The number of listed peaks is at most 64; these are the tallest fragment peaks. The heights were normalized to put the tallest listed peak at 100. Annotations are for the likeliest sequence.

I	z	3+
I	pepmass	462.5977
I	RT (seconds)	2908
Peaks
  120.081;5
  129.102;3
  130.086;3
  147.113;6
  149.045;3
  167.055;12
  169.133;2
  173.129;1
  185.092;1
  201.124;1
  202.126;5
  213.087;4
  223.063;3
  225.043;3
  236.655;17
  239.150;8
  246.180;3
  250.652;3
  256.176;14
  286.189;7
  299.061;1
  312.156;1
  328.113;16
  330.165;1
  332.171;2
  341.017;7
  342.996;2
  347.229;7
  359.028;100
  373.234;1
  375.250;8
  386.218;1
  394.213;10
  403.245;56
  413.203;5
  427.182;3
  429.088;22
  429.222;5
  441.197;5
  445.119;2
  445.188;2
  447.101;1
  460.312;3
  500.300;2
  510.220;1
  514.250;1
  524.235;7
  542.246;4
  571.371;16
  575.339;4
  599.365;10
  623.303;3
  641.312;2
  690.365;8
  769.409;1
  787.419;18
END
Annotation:
147.113,y1
246.180,y2
347.229,y3
460.312,y4
575.339,y5
690.365,y6
787.419,y7
394.213,y7(2+)
256.176,b2
403.245,b3
202.126,b3(2+)
500.300,b4
250.652,b4(2+)
599.365,b5
129.102,y1-H2O
130.086,y1-NH3
769.409,y7-H2O
239.150,b2-NH3
120.081,b2-NH3(2+)
386.218,b3-NH3
375.250,a3
571.371,a5
312.156,int VPD
328.113,int PDD
330.165,int DIT
427.182,int VPDD
441.197,int PDDI
524.235,int PVPDD
542.246,int PDDIT
641.312,int PDDITV
Match: VRFPVPDDITVK [very strong]
Modifications: none; Calculated monoisotopic mass: 1384.7715 Da; Backbone bonds with an ion: 10 of 11; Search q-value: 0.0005; Protein match: Class I hydrophobin 1 (rodA, P41746); Measured neutral mass: 1384.771 Da; Residues the ladder does not order: V1-R2

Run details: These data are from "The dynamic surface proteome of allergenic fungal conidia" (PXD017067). Cleavage enzyme: trypsin. Instrument used: Q Exactive.